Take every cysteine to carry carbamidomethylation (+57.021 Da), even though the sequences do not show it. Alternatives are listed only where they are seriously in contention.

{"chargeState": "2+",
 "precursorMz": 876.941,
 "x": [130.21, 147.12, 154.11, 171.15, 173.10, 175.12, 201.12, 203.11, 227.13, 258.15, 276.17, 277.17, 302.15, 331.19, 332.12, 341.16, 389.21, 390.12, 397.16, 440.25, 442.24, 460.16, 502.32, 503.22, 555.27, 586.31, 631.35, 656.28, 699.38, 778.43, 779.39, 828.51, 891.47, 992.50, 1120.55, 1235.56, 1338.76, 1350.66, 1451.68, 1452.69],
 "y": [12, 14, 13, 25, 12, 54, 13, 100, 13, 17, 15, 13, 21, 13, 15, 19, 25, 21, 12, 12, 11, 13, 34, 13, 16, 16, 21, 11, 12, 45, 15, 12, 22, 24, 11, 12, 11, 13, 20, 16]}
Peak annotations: 147.12 [y1], 276.17 [y2], 389.21 [y3], 502.32 [y4], 631.35 [y5], 778.43 [y6], 891.47 [y7], 992.50 [y8], 1120.55 [y9], 1235.56 [y10], 1350.66 [y11], 1451.68 [y12], 203.11 [b2], 302.15 [b3], 258.15 [y2-H2O], 175.12 [a2], 503.22 [y4 M+1], 779.39 [y6 M+1], 1452.69 [y12 M+1]
Proposed peptide: MAVTDDQTLFELLEK [99%]
Mods: none
Elemental formula: C77H125N17O27S
Matched intensity: 62%
From protein: 3-dehydroquinate synthase (Tery_2977, Q110D9)
Location: 244-258
Taxon: Trichodesmium erythraeum
Measured neutral mass: 1751.867 Da

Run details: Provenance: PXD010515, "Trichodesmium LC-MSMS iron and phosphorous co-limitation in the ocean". The analysed material came from Trichodesmium erythraeum IMS101. Sample conditions: strain: IMS101. enzyme=trypsin. The instrument in this experiment was Orbitrap Fusion. MS2 resolution: low (0.5 m/z tolerance).